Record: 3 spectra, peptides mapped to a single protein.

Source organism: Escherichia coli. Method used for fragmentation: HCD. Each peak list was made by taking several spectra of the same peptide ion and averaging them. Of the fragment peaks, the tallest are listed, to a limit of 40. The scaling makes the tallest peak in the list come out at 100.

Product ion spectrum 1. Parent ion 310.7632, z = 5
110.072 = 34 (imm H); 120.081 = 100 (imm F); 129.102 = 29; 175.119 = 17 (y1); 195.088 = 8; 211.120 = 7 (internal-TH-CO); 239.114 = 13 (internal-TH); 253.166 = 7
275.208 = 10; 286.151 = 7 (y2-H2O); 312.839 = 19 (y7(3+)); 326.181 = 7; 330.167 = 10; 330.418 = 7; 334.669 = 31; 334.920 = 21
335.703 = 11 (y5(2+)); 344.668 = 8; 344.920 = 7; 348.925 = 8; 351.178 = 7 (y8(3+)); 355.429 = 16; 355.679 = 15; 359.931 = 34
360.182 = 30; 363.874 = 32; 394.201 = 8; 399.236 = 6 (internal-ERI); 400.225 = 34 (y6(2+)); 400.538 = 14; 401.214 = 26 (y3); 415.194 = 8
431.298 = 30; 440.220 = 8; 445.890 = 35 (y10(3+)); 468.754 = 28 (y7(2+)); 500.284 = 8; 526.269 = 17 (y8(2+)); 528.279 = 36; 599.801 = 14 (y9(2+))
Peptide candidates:
1. ITHFDHERIPER (confident)

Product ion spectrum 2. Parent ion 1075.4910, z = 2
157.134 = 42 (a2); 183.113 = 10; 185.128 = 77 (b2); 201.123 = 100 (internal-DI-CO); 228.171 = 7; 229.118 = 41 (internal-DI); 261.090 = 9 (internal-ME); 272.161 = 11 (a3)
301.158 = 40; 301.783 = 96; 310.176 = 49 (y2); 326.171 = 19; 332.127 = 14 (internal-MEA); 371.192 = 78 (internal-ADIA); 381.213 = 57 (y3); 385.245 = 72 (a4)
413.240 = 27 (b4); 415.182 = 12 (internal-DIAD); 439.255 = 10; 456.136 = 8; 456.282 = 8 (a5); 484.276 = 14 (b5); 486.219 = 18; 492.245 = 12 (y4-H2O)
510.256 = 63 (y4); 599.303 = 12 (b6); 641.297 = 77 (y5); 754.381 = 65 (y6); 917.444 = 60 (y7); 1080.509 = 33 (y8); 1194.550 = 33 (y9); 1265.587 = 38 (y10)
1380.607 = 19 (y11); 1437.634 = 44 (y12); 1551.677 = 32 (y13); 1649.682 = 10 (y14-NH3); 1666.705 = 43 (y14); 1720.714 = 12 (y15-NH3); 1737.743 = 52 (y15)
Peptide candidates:
1. IADIADNGDANYYLMEAYK (confident)

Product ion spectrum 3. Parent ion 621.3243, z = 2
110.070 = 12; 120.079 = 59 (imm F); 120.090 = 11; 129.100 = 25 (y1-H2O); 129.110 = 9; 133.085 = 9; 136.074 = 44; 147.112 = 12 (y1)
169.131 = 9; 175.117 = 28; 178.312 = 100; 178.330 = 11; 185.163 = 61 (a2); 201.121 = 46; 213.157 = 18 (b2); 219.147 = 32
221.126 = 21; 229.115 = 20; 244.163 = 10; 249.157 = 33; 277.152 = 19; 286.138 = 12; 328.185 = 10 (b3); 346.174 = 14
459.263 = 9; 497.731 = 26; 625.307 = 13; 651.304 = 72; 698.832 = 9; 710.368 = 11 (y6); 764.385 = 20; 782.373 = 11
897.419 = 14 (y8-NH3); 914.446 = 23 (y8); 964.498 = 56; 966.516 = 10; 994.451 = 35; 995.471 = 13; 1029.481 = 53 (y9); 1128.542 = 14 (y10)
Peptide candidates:
1. IVDGFSFELSK (confident)

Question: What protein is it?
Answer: Catalase HPII (katE, P21179).

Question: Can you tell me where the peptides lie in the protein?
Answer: ITHFDHERIPER (114-125), IVDGFSFELSK (523-533), IADIADNGDANYYLMEAYK (672-690).

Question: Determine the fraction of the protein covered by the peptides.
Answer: 42 of 753 residues (6%).